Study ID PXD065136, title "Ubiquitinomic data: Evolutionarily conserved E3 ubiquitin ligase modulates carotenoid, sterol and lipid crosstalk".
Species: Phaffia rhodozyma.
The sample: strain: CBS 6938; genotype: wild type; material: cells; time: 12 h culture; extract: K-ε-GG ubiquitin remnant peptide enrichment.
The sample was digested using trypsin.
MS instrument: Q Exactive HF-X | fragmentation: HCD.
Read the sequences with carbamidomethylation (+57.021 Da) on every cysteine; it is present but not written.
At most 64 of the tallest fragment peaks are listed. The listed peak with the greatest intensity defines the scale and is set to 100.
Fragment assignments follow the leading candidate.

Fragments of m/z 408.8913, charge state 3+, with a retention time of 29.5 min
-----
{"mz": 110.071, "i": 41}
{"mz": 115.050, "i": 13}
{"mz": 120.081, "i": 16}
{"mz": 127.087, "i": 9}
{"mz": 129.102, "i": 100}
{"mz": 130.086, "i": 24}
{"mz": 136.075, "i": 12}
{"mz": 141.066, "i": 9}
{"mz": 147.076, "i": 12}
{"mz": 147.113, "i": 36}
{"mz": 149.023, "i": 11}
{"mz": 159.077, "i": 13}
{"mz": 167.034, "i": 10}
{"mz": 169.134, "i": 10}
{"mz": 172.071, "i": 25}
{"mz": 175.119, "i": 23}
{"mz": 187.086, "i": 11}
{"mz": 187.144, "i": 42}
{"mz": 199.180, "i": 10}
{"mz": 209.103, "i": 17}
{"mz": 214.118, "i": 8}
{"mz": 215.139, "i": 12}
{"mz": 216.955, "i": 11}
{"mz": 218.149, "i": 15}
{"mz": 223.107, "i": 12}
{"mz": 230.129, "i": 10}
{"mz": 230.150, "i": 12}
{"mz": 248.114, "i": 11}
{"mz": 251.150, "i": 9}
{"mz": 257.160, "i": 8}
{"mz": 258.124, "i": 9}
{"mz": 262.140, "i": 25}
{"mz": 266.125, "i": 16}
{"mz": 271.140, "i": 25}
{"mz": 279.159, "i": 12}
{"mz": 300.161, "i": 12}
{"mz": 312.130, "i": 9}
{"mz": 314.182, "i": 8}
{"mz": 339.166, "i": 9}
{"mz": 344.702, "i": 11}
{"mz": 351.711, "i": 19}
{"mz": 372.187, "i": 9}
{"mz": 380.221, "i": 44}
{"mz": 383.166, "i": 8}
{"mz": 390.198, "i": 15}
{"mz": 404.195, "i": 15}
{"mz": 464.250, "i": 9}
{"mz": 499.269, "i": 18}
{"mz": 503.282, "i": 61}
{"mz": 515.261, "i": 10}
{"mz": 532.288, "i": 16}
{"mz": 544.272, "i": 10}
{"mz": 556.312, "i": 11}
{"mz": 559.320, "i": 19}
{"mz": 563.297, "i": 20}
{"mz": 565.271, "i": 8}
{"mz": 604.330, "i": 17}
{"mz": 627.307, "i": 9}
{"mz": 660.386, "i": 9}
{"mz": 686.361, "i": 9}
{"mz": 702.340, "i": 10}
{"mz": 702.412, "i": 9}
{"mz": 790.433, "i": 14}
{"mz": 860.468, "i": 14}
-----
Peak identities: y1 = 147.113 | y2 = 218.149 | y6 = 660.386 | y8 = 860.468 | y9^2 = 499.269 | y11^2 = 563.297 | b6 = 565.271 | y1-NH3 = 130.086 | a2 = 129.102 | internal GAH = 266.125 | imm H = 110.071
Leading candidate: VGAHAEVETLAK - 99%
PTMs: none | Error: +0.9 ppm | Share of listed intensity explained: 28% | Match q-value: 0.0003 | Protein: ornithine carbamoyltransferase (A0A0F7SHH6) | Protein positions: 164-175 | Species: Phaffia rhodozyma | Stretches of unproven order: G2-A3, A5-E6, V7-L10